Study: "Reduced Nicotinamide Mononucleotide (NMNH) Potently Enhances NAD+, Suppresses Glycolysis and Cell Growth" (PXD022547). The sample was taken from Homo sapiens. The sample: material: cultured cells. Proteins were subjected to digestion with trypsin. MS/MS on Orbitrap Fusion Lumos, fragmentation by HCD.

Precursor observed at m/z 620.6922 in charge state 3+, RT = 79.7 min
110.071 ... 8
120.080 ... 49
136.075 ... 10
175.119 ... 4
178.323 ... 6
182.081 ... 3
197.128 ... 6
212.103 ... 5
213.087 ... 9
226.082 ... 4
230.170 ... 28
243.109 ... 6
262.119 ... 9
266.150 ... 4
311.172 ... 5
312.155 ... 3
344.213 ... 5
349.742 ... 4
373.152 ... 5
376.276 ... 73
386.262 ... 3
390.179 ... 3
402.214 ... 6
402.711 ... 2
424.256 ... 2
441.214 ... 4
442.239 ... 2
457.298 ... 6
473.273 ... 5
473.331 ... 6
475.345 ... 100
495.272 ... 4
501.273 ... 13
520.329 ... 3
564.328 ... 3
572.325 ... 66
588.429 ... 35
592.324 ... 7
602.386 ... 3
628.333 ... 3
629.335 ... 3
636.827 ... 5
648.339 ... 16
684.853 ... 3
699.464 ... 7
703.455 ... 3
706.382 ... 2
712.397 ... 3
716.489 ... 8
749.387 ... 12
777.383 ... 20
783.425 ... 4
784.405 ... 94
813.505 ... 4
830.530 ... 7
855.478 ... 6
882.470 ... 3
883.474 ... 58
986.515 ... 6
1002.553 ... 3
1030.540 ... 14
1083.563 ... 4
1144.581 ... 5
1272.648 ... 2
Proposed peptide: (+229.16)-NLDPDVFNQIVK(+229.16) (prob. 99%)
Modified residues: a TMT 6/10/11-plex tag on the N-terminus and a TMT 6/10/11-plex tag on K12
Error: -0.6 ppm
Intensity explained: 74%
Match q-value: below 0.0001
Taxon: Homo sapiens
Measured neutral mass: 1859.055 Da
What each peak is:
| m/z | ion |
|---|---|
| 120.080 | immonium F |
| 213.087 | internal DP |
| 230.170 | cleaved tag |
| 243.109 | internal NQ |
| 262.119 | internal FN |
| 312.155 | internal PDV |
| 344.213 | b1 |
| 376.276 | y1 |
| 390.179 | internal FNQ |
| 457.298 | b2 |
| 475.345 | y2 |
| 572.325 | b3 |
| 588.429 | y3 |
| 699.464 | y4-NH3 |
| 716.489 | y4 |
| 784.405 | b5 |
| 813.505 | y5-NH3 |
| 830.530 | y5 |
| 855.478 | a6 |
| 883.474 | b6 |
| 1002.553 | a7 |
| 1030.540 | b7 |
| 1144.581 | b8 |
| 1272.648 | b9 |